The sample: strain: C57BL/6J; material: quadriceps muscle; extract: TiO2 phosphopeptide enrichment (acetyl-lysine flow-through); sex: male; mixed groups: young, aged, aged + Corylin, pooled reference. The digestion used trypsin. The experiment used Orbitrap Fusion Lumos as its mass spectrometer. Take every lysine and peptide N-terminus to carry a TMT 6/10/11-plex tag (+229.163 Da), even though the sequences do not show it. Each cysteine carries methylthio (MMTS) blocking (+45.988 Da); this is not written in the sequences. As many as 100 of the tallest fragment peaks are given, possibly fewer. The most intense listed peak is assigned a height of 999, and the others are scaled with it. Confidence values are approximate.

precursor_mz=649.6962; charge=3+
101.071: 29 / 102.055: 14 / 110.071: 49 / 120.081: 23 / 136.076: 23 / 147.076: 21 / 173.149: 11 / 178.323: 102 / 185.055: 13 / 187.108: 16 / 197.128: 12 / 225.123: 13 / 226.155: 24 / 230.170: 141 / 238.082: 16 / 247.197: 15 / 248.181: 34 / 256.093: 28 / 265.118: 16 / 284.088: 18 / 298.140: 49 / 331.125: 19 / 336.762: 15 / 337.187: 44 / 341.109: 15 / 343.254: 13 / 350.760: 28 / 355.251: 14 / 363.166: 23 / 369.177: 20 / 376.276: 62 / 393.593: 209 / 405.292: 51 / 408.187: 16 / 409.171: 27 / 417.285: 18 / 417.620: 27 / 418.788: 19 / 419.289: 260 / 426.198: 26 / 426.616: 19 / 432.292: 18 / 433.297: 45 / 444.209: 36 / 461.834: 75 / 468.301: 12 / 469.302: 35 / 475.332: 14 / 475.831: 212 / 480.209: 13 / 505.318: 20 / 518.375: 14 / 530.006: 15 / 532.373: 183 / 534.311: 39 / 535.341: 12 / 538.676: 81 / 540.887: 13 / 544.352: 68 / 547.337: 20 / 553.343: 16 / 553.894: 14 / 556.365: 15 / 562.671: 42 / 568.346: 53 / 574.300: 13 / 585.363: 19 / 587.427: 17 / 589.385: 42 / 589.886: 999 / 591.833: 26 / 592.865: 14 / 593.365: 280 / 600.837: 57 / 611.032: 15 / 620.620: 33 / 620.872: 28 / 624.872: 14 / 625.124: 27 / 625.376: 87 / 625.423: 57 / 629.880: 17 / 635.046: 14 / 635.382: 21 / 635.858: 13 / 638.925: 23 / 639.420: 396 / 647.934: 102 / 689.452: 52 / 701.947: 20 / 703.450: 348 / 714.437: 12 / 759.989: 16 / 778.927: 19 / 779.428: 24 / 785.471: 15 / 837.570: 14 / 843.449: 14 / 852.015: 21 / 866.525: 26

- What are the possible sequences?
  1) KLHIIDVQLS(ph)DAG, probability 99%

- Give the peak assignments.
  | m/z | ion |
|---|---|
| 147.08 | y(2) |
| 587.43 | b(1) |
| 350.76 | b(2) 2+ |
| 837.57 | b(3) |
| 419.29 | b(3) 2+ |
| 475.83 | b(4) 2+ |
| 532.37 | b(5) 2+ |
| 589.89 | b(6) 2+ |
| 639.42 | b(7) 2+ |
| 703.45 | b(8) 2+ |
| 759.99 | b(9) 2+ |
| 331.13 | y(4)-H3PO4 |
| 444.21 | y(5)-H3PO4 |
| 852.02 | b(11)-H3PO4 2+ |
| 101.07 | immonium Q |
| 110.07 | immonium H |
| 230.17 | intact tag |

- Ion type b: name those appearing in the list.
  b1, b2, b3, b4, b5, b6, b7, b8 and b9.

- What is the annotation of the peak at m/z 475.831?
  m/z 475.831 is identified as b(4) 2+, representing the first 4 residues (KLHI), charge 2+.